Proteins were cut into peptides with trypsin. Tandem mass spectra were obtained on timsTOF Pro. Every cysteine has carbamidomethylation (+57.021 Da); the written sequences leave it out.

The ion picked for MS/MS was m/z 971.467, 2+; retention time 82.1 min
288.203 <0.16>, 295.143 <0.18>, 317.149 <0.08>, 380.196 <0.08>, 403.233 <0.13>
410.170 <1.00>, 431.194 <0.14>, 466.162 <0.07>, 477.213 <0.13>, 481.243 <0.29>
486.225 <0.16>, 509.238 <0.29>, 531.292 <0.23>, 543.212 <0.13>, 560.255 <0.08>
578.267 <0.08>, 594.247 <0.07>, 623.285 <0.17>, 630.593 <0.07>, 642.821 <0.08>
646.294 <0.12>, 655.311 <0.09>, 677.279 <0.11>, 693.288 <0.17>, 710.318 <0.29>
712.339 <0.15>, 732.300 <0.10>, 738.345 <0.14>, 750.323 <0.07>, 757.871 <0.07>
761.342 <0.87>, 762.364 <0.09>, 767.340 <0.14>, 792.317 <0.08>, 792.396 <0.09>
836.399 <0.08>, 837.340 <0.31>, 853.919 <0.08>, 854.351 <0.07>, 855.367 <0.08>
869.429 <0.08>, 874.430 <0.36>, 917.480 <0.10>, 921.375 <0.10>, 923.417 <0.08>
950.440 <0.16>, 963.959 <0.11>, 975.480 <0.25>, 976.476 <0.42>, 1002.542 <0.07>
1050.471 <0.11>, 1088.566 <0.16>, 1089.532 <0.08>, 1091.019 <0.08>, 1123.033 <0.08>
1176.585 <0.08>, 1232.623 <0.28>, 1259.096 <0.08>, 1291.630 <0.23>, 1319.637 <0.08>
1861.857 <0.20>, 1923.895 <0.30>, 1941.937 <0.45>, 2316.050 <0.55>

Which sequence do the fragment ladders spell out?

A neutral mass of 1940.919 Da follows from the precursor at m/z 971.467 with charge 2+.

With water plus a proton (19.018) as the starting point, the y ladder from the C-terminus reads:
y2 288.203: +269.185 = a gap that could be L/I + R
y3 403.233: +115.030 = D
y4 531.292: +128.059 = Q
y6 761.342: +230.050 = a gap consistent with D + D
y7 874.430: +113.088 = L/I
y8 975.480: +101.050 = T
y9 1088.566: +113.086 = L/I
y11 1232.623: +144.057 = a gap that could be G + S
y12 1319.637: +87.014 = S
MH+ minus the last y ion: 622.29 = a gap (residues unknown)

b-ion series, N-terminus onward, starting at 1.007 (a proton):
b2 295.143: +294.136 = a gap consistent with F + F
b3 410.170: +115.027 = D
b4 509.238: +99.068 = V
b5 623.285: +114.047 = N
b6 710.318: +87.033 = S
b7 767.340: +57.022 = G

Between the cleavages of b 767.340 and y 1088.566, by the precursor mass: 87.03 = S

From these steps alone: [294.136 Da]DVNSGSLTL[230.050 Da]QD[269.185 Da]. L stands for leucine or isoleucine, which have the same mass.

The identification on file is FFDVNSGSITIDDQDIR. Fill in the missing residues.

The gap of 294.136 is FF, calculated 294.137.
The gap of 230.050 is DD, calculated 230.054.
The gap of 269.185 is IR, calculated 269.185.
Total: 1940.912 Da calculated, 1940.919 Da from the precursor.

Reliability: firm
Explained peaks: 410.170 = b3, 761.342 = y6, 1941.937 = precursor, 874.430 = y7, 837.340 = b8-NH3, 481.243 = a4, 509.238 = b4, 710.318 = b6, 1232.623 = y11, 975.480 = y8, 531.292 = y4, 295.143 = b2, 693.288 = b6-NH3, 623.285 = b5, 288.203 = y2, 1088.566 = y9, 950.440 = b9-NH3, 767.340 = b7, 403.233 = y3, 1050.471 = b10-H2O, 1319.637 = y12, 750.323 = b7-NH3, 757.871 = y14-H2O^2+